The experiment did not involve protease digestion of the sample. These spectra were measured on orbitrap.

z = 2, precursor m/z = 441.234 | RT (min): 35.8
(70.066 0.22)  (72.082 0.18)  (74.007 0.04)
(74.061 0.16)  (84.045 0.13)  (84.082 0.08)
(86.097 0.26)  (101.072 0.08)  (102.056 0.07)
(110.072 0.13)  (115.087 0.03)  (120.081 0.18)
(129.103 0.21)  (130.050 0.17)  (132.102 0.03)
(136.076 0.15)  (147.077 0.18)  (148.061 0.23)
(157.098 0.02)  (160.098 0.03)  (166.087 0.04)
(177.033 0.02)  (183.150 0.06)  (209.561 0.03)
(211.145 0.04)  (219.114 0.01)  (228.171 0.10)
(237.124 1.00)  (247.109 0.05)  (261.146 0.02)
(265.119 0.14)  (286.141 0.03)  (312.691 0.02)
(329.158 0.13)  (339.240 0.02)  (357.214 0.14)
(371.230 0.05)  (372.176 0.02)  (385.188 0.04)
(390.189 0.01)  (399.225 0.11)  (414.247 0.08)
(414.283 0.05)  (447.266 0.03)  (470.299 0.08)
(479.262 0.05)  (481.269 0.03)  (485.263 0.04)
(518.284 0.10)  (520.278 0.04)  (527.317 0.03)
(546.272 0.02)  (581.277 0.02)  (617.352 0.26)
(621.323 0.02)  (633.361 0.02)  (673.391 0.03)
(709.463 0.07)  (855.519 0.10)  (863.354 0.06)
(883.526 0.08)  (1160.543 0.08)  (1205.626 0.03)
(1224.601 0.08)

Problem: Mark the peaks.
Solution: 72.082 V immonium | 74.061 a1 | 84.045 E-H2O immonium | 84.082 K-NH3 immonium | 86.097 L/I immonium | 102.056 E immonium | 130.050 y1-H2O | 136.076 Y immonium | 148.061 y1 | 228.171 internal VK | 237.124 a2 | 247.109 b2-H2O | 261.146 y2 | 265.119 b2 | 357.214 internal VKE | 371.230 internal KEI | 372.176 y3-H2O | 390.189 y3 | 470.299 internal VKEI | 518.284 y4 | 520.278 internal YVKE | 617.352 y5 | 621.323 b5

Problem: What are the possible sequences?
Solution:
- TYVKEIE, 90%

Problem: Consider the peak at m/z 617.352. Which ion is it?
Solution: Peak at m/z 617.352, assigned y5: the last 5 residues (VKEIE), charge 1+.

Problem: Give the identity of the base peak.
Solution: m/z 237.124: a2, the first 2 residues (TY), charge 1+, minus CO.

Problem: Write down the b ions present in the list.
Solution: b2 and b5.